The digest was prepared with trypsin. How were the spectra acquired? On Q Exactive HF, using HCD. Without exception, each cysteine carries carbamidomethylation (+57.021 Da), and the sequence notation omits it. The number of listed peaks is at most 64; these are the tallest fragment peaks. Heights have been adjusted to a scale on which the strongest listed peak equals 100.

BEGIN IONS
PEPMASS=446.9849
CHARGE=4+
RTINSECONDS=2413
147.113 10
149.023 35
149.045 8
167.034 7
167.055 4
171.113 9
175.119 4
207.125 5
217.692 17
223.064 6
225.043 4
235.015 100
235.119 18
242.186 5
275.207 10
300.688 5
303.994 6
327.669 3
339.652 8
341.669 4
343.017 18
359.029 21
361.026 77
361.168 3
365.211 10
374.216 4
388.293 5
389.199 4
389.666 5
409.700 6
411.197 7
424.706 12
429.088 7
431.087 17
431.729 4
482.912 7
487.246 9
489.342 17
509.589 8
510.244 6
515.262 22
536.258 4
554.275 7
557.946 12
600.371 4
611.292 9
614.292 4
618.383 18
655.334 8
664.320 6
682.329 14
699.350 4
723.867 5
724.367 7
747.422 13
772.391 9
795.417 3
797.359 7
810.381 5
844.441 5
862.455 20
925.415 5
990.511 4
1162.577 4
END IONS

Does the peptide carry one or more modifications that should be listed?
No, nothing to report.

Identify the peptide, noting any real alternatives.
1) IGAPHFTAQDEETLKK 0.99

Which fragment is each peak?
| m/z | ion |
|---|---|
| 147.113 | y1 |
| 275.207 | y2 |
| 388.293 | y3 |
| 489.342 | y4 |
| 618.383 | y5 |
| 747.422 | y6 |
| 374.216 | y6²⁺ |
| 862.455 | y7 |
| 431.729 | y7²⁺ |
| 990.511 | y8 |
| 655.334 | y11²⁺ |
| 723.867 | y12²⁺ |
| 482.912 | y12³⁺ |
| 772.391 | y13²⁺ |
| 515.262 | y13³⁺ |
| 557.946 | y15³⁺ |
| 171.113 | b2 |
| 724.367 | b7 |
| 795.417 | b8 |
| 600.371 | y5-H2O |
| 300.688 | y5-H2O²⁺ |
| 365.211 | y6-H2O²⁺ |
| 844.441 | y7-H2O |
| 487.246 | y8-NH3²⁺ |
| 389.199 | b8-H2O²⁺ |
| 554.275 | internal-PHFTA |
| 682.329 | internal-PHFTAQ |

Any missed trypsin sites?
1 left uncut: after K15.

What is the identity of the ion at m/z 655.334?
m/z 655.334 represents y11²⁺, namely the last 11 residues (FTAQDEETLKK), charge 2+.

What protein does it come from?
Phosphodiesterase (pde6a, Q800E7), residues 199 to 214.